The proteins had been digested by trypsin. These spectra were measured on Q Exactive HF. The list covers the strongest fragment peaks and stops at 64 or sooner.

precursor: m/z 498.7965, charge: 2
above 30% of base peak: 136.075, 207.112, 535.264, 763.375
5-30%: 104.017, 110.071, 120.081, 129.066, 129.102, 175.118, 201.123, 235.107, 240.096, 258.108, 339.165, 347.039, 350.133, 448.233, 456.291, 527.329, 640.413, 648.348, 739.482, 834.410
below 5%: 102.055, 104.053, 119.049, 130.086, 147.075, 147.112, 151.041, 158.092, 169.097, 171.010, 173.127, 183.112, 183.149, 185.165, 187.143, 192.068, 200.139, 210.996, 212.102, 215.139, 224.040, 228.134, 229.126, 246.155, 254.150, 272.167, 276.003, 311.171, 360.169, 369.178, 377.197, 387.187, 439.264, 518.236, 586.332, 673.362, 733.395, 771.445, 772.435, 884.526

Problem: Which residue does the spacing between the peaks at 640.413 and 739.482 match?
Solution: Peak-to-peak difference 99.069; matches valine (V), residue mass 99.068.

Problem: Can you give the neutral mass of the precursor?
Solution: 995.578 Da, the result of (m/z minus 1.00728) times 2.

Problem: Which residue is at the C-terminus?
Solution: R, that is, arginine.

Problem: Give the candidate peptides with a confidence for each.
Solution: EQVLAPAIR, 98%

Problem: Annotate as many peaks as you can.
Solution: 102.055: a(1); 158.092: y(1)-NH3; 175.118: y(1); 240.096: b(2)-H2O; 258.108: b(2); 339.165: b(3)-H2O; 439.264: y(4)-NH3; 456.291: y(4); 527.329: y(5); 640.413: y(6); 739.482: y(7)

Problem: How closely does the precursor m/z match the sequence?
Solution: Calculation gives m/z 498.7955, hence an error of +2.1 ppm.